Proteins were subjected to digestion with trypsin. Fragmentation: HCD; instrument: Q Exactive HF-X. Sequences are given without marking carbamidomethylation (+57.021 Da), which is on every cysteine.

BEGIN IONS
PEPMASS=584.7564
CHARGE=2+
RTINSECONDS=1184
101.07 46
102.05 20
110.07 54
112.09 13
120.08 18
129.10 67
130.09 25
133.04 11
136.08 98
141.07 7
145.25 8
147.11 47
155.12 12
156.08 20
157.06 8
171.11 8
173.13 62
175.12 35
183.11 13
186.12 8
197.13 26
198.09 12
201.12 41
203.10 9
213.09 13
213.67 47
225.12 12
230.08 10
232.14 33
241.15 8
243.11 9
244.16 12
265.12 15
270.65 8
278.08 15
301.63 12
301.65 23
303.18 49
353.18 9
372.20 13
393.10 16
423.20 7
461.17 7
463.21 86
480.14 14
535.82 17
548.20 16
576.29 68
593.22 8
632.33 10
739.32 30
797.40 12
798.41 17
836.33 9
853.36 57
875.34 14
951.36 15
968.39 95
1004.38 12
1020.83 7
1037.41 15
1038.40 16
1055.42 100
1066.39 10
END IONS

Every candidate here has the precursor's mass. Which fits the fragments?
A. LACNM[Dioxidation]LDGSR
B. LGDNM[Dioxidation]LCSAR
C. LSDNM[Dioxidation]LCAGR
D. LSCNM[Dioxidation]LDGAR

C
Ion matches (b and y): 2 for A, 4 for B, 11 for C and 5 for D.

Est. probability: 90%
Labelled peaks: 1055.42 [y9], 968.39 [y8], 463.21 [y4], 576.29 [y5], 173.13 [a2], 853.36 [y7], 303.18 [y3], 201.12 [b2], 175.12 [y1], 232.14 [y2], 739.32 [y6], 393.10 [internal DNM[Dioxidation]], 1038.40 [y9-17], 951.36 [y8-17], 278.08 [internal NM[Dioxidation]], 1037.41 [y9-18], 480.14 [internal SDNM[Dioxidation]], 112.09 [imm R-17], 183.11 [b2-18], 133.04 [imm C(cam)], 230.08 [internal DN], 836.33 [y7-17], 593.22 [b5]